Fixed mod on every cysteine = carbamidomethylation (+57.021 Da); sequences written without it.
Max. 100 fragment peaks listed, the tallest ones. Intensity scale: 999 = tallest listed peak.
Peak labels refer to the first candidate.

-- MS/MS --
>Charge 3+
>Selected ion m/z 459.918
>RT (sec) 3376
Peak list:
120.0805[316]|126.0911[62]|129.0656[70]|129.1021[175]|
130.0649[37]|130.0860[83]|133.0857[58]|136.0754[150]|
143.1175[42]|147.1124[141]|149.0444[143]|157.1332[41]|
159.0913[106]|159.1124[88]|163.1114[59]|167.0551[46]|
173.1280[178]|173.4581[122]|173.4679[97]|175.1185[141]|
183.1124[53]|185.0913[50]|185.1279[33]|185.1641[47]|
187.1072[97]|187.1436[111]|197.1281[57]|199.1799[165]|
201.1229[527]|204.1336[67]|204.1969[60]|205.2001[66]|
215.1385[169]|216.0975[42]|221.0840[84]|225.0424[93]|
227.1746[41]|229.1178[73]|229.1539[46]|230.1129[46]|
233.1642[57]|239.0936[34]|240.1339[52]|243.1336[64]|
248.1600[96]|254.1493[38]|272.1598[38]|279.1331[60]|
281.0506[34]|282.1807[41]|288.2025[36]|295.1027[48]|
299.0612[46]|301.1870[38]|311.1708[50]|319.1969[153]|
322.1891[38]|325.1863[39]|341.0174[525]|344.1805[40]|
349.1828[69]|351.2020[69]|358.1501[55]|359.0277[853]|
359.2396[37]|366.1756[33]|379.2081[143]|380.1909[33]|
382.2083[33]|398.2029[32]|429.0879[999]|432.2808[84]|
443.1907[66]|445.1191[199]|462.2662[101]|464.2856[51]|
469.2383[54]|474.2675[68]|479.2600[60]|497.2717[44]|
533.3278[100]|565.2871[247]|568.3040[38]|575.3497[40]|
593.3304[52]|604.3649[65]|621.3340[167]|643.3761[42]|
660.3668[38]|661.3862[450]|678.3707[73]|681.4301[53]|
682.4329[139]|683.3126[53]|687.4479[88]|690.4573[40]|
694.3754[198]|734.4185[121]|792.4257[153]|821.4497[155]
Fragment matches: 147.1124 y1+ | 248.1600 y2+ | 319.1969 y3+ | 432.2808 y4+ | 533.3278 y5+ | 604.3649 y6+ | 661.3862 y7+ | 792.4257 y8+ | 129.0656 b2+ | 216.0975 b3+ | 129.1021 y1-H2O+ | 130.0860 y1-NH3+ | 301.1870 y3-H2O+ | 643.3761 y7-H2O+ | 322.1891 y7-H2O++ | 311.1708 b4-H2O+ | 382.2083 b5-H2O+ | 469.2383 b6-H2O+ | 568.3040 b7-H2O+
Putative IDs:
* GASLASVMGATLATK (confidence 99%)
Elemental formula: C58H104N16O20S
Monoisotopic mass: 1376.7334 Da
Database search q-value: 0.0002
Order not fixed by the main ion series: G1-A2, L4-V7

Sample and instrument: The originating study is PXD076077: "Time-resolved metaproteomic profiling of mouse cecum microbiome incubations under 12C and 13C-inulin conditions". Digest: trypsin. Run on Orbitrap Fusion, fragmented with HCD.